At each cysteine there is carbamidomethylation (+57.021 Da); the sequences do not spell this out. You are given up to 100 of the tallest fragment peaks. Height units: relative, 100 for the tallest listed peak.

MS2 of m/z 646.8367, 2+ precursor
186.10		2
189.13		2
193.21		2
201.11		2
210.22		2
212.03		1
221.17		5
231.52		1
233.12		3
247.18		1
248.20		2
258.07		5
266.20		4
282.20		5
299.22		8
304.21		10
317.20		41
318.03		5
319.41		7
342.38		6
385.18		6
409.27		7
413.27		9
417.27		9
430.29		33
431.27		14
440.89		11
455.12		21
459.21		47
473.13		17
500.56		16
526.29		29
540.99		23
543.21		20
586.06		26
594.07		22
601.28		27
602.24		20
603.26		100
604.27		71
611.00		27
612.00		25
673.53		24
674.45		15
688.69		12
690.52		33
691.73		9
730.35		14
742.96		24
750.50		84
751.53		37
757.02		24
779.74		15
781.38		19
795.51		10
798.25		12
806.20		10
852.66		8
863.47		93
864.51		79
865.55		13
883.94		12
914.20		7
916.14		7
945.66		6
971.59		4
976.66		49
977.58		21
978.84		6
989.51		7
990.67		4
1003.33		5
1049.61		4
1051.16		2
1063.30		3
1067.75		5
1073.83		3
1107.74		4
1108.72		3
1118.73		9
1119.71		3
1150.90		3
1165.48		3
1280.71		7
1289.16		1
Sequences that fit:
  NAMILFGEIER | 99%
Formula: C57H93N15O17S
Theoretical neutral mass: 1291.6595 Da
Precursor mass error: -0.5 ppm
Explained intensity: 46%
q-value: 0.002
Measured neutral mass: 1291.659 Da
Termini: one end was not made by the enzyme
Order not fixed by the main ion series: N1-A2, G7-E8
Assignments: y2 at 304.21, y3 at 417.27, y5 at 603.26, y6 at 750.50, y7 at 863.47, y8 at 976.66, y9 at 1107.74, b2 at 186.10, b3 at 317.20, b4 at 430.29, b5 at 543.21, b6 at 690.52, b9 at 989.51, b10 at 1118.73, b3-H2O at 299.22, b4-NH3 at 413.27, b5-NH3 at 526.29, b6-NH3 at 673.53, b7-NH3 at 730.35, b9-H2O at 971.59, y6 13C at 751.53, y8 13C at 977.58, b9 13C at 990.67, y9 13C at 1108.72, b10 13C at 1119.71

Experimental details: The sample under study is from Arabidopsis thaliana. The digestion used trypsin. Measured on LTQ Orbitrap Velos. Low-resolution MS/MS; allow 0.5 m/z on fragment masses.